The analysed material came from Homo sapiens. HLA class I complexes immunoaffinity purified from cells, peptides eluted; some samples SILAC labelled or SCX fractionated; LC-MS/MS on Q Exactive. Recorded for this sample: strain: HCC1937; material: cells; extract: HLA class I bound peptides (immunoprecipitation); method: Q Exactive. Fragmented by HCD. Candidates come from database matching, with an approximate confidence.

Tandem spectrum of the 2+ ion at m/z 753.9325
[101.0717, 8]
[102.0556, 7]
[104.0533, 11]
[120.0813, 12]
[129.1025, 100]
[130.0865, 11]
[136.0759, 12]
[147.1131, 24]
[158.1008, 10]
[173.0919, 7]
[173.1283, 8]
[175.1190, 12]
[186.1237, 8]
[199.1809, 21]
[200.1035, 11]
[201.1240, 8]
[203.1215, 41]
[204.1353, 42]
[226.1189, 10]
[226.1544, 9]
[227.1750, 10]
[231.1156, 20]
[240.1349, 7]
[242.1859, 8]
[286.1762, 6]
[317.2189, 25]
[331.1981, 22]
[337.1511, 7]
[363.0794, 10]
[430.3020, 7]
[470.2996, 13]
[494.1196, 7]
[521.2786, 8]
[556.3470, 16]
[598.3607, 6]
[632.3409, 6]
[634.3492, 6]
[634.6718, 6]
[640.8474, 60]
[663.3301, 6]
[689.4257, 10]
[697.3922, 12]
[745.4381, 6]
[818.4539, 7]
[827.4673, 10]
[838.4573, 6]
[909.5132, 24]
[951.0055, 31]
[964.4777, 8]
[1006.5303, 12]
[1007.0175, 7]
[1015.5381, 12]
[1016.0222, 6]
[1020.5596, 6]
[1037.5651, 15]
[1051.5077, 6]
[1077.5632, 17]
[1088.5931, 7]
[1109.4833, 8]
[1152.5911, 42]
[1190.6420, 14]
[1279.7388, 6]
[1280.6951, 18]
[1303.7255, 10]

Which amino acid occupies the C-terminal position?
Lysine, written K.

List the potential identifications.
LLKDQGYSTALIGK (99%)

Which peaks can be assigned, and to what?
imm. Q (101.07), y1-H2O (129.10), y1-NH3 (130.09), imm. Y (136.08), y1 (147.11), int TA (173.09), y2-H2O (186.12), a2 (199.18), y2 (204.14), b2 (227.18), int LK (242.19), int TAL (286.18), y3 (317.22), y4 (430.30), b4 (470.30), b5 (598.36), y12-NH3²⁺ (632.34), y12²⁺ (640.85), y7 (689.43), y13²⁺ (697.39), b7 (818.45), y9 (909.51), b9 (1006.53), y10 (1037.57), b10 (1077.56), y11 (1152.59), b11 (1190.64), y12 (1280.70), b12 (1303.73)